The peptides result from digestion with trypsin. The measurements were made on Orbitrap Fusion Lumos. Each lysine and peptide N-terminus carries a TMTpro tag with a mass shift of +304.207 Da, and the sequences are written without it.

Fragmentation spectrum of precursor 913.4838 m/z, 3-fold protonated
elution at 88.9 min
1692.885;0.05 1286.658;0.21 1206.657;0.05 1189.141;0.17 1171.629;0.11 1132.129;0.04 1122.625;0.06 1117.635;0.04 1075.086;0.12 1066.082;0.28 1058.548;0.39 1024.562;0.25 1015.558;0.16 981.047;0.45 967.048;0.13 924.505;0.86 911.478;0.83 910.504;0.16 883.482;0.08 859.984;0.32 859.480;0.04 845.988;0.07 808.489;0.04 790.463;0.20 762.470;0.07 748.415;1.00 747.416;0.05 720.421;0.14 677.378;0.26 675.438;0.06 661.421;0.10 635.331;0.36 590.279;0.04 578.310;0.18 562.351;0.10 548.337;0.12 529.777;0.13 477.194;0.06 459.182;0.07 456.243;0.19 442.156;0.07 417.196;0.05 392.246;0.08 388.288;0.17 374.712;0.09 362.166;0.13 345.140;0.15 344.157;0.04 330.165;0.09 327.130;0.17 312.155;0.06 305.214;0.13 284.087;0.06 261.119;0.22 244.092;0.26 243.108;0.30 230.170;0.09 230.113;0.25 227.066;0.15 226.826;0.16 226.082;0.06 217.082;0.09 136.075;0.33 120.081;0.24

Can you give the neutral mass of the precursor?
The neutral mass is 2737.430 Da, from (m/z − 1.00728) × 3.

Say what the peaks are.
* 261.119 = y2
* 362.166 = y3
* 477.194 = y4
* 590.279 = y5
* 392.246 = b1
* 578.310 = b3
* 635.331 = b4
* 748.415 = b5
* 911.478 = b6
* 1058.548 = b7
* 1171.629 = b8
* 1286.658 = b9
* 859.984 = b10²⁺
* 924.505 = b11²⁺
* 981.047 = b12²⁺
* 1024.562 = b13²⁺
* 1075.086 = b14²⁺
* 1189.141 = b16²⁺
* 243.108 = y2-H2O
* 244.092 = y2-NH3
* 344.157 = y3-H2O
* 345.140 = y3-NH3
* 459.182 = y4-H2O
* 1015.558 = b13-H2O²⁺
* 1066.082 = b14-H2O²⁺
* 1122.625 = b15-H2O²⁺
* 720.421 = a5
* 883.482 = a6
* 217.082 = internal DT
* 230.113 = internal TQ
* 312.155 = internal ELS-H2O
* 330.165 = internal ELS
* 417.196 = internal STLD
* 548.337 = internal DK
* 562.351 = internal KE
* 661.421 = internal IDK
* 675.438 = internal KEL
* 677.378 = internal DKE
* 762.470 = internal KELS
* 790.463 = internal IDKE
* 808.489 = internal FIDK
* 120.081 = immonium F
* 136.075 = immonium Y
* 305.214 = whole tag

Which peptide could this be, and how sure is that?
1) SGEGLYFIDKELSTLDTQN - very strong

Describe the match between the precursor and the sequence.
The error is -0.4 ppm, given a calculated m/z of 913.4842.

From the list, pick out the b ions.
b1, b3, b4, b5, b6, b7, b8, b9, b10, b11, b12, b13, b14 and b16.

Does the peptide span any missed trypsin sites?
It contains 1, located after K10.